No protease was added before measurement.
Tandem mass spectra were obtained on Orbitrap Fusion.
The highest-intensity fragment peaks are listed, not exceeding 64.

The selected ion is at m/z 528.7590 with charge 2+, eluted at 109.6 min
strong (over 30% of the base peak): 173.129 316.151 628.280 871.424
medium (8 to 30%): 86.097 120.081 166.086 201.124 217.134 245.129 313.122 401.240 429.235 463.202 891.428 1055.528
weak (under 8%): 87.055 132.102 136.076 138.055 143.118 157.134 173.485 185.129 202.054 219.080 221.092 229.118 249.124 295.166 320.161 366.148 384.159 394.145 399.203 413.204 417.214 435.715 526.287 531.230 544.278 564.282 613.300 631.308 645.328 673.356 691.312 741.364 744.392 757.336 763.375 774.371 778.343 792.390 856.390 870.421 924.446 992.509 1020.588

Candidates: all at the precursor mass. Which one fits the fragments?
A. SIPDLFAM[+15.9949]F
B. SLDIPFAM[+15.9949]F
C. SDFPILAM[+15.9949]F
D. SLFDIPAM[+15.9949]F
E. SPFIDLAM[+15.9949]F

Select B (SLDIPFAM[+15.9949]F). Matched fragment ions of the b and y series: 11 for A, 14 for B, 6 for C, 8 for D and 6 for E.

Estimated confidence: 99%
Marked peaks: 86.10 -> immonium L/I; 120.08 -> immonium F; 166.09 -> y1+; 173.13 -> a2+; 201.12 -> b2+; 217.13 -> int PF-CO; 219.08 -> int AM[+15.9949]; 229.12 -> int LD; 245.13 -> int PF; 249.12 -> y2-CH4SO+; 313.12 -> y2+; 316.15 -> b3+; 320.16 -> y3-CH4SO+; 366.15 -> y3-H2O+; 384.16 -> y3+; 401.24 -> a4+; 429.24 -> b4+; 463.20 -> int PFAM[+15.9949]; 526.29 -> b5+; 531.23 -> y4+; 564.28 -> y5-CH4SO+; 628.28 -> y5+; 673.36 -> b6+; 741.36 -> y6+; 744.39 -> b7+; 792.39 -> y7-CH4SO+; 856.39 -> y7+; 891.43 -> b8+